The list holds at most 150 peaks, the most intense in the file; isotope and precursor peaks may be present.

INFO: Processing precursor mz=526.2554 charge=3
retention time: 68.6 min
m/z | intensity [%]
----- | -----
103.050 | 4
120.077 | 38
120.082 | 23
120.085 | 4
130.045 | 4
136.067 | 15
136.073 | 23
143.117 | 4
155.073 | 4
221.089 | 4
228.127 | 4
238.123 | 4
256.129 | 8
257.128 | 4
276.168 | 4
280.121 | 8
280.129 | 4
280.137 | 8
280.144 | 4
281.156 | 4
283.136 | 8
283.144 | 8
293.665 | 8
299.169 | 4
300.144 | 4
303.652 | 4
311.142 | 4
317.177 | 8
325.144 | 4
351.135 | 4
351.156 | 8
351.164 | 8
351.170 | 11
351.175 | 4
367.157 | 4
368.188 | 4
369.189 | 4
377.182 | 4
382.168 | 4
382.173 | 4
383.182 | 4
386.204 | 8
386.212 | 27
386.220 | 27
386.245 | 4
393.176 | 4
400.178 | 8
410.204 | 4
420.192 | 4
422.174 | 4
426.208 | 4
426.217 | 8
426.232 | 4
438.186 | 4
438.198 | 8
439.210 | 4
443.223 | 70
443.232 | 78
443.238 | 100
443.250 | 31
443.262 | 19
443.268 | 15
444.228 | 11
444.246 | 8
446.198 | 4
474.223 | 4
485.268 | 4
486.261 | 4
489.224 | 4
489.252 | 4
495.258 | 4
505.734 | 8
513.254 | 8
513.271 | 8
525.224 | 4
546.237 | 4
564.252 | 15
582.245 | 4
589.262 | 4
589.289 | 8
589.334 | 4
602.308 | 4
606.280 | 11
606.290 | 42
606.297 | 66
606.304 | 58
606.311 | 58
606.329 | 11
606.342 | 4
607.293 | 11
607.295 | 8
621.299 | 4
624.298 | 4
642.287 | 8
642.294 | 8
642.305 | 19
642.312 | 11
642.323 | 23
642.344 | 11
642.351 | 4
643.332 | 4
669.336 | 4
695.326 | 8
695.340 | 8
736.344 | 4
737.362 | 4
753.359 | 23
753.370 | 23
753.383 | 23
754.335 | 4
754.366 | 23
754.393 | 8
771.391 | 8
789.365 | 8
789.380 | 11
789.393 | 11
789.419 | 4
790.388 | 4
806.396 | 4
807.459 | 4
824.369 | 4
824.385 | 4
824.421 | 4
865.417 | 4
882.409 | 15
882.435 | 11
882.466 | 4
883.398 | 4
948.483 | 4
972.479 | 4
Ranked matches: {"(pyro)-QAPASSGIEFYGPNR": "secure"}
Share of listed intensity explained: 26% | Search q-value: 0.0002 | Neutral mass: 1575.744 Da
Identified fragments:
| m/z | ion |
|---|---|
| 386.21 | y3 |
| 443.24 | y4 |
| 606.30 | y5 |
| 303.65 | y5++ |
| 753.37 | y6 |
| 377.18 | y6++ |
| 882.41 | y7 |
| 280.13 | b3 |
| 351.16 | b4 |
| 438.20 | b5 |
| 582.25 | b7 |
| 695.34 | b8 |
| 824.37 | b9 |
| 369.19 | y3-NH3 |
| 426.21 | y4-NH3 |
| 589.26 | y5-NH3 |
| 736.34 | y6-NH3 |
| 489.25 | y8-H2O++ |
| 420.19 | b5-H2O |
| 564.25 | b7-H2O |
| 410.20 | a5 |
| 256.13 | int. PAS |
| 400.18 | int. PASSG |
| 120.08 | immonium F |
| 136.07 | immonium Y |

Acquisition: Species sampled: Chlamydomonas reinhardtii. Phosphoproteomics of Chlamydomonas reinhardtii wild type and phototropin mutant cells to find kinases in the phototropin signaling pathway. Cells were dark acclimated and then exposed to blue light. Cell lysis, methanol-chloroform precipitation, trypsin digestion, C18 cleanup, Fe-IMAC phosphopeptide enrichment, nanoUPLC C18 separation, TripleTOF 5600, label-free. Proteolysis: trypsin. The measurements were made on TripleTOF 5600.